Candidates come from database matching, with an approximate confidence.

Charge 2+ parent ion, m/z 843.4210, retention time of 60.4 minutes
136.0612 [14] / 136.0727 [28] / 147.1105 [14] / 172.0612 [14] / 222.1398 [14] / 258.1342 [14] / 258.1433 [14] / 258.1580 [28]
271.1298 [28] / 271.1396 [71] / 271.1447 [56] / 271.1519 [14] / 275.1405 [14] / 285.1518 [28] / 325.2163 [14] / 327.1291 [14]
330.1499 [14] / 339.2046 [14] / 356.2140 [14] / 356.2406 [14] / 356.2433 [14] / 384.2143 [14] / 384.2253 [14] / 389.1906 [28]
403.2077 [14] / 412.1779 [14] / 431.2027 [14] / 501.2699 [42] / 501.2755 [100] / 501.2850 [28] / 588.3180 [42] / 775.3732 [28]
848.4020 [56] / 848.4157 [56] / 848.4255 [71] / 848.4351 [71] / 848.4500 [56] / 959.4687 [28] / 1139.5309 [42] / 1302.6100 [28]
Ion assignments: 147.1105 -> y1 | 501.2699 -> y4 | 848.4157 -> y7 | 1139.5309 -> y9 | 1302.6100 -> y10 | 271.1396 -> b3 | 384.2253 -> b4 | 258.1433 -> y2-NH3 | 136.0727 -> imm Y
Match: VGNLYYQPYSPEQK
Reliability: strong, 90%
Mods: none; Theoretical neutral mass: 1684.8097 Da; Bond coverage: 6 of 13; Measured neutral mass: 1684.827 Da; Residues whose order the peaks leave open: V1-N3, Y6-Q7, P8-S10, P11-Q13

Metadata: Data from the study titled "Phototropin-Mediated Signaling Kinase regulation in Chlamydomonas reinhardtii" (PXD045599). organism=Chlamydomonas reinhardtii. Cleaved with trypsin. Instrument = TripleTOF 5600.